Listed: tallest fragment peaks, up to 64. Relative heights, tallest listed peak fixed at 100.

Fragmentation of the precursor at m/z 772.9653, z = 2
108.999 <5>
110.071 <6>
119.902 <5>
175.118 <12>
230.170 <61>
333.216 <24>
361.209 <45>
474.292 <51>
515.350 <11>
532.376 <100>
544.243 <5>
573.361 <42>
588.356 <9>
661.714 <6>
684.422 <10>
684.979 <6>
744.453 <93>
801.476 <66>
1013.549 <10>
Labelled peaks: 175.118 is y1; 532.376 is y2; 744.453 is y4; 361.209 is b1; 474.292 is b2; 573.361 is b3; 801.476 is b5; 1013.549 is b7; 515.350 is y2-NH3; 333.216 is a1; 230.170 is tag ion
ID: (tmt)-MLVIDPDK(tmt)R
Assignment confidence: firm, 99%
Mass error: -0.1 ppm | Intensity explained: 91% | Protein match: Mitogen-activated protein kinase 9 (MAPK9, P45984) | Taxon: Homo sapiens | Observed mass: 1543.916 Da | Residues whose order the peaks leave open: I4-D5, P6-D7

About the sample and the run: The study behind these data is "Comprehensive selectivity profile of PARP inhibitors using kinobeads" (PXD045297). organism=Homo sapiens. Protein digestion was performed with trypsin.